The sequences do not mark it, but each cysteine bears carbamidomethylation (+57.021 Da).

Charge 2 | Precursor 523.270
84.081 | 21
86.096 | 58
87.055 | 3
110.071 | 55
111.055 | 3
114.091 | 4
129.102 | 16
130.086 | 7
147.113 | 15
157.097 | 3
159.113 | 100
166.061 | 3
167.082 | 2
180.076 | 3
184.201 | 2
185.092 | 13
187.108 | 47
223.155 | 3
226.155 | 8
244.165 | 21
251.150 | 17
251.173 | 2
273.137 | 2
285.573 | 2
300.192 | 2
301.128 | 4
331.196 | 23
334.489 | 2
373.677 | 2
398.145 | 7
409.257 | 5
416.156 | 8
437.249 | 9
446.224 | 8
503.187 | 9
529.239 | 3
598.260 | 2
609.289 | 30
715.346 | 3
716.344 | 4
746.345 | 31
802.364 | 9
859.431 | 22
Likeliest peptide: SVLHYDSPK (confidence 0.99)
Elemental formula: C47H72N12O15
Monoisotopic mass: 1044.5240 Da
Intensity explained: 92%
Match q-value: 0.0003
Order not fixed by the main ion series: S1-V2
Assigned peaks: y1 (147.113), y2 (244.165), y3 (331.196), y4 (446.224), y5 (609.289), y6 (746.345), y6²⁺ (373.677), y7 (859.431), b2 (187.108), b3 (300.192), b4 (437.249), b6 (715.346), y1-H2O (129.102), y1-NH3 (130.086), y2-H2O (226.155), a2 (159.113), a4 (409.257), int(SP-CO) (157.097), int(SP-H2O) (167.082), int(SP) (185.092), int(LH-CO) (223.155), int(LH) (251.150), int(HY) (301.128), int(HYD) (416.156), int(HYDS) (503.187), int(LHYD) (529.239), immonium K-NH3 (84.081), immonium L/I (86.096), immonium H (110.071)

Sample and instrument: Experimental condition: organism: Helicobacter pylori. The sample was digested using trypsin.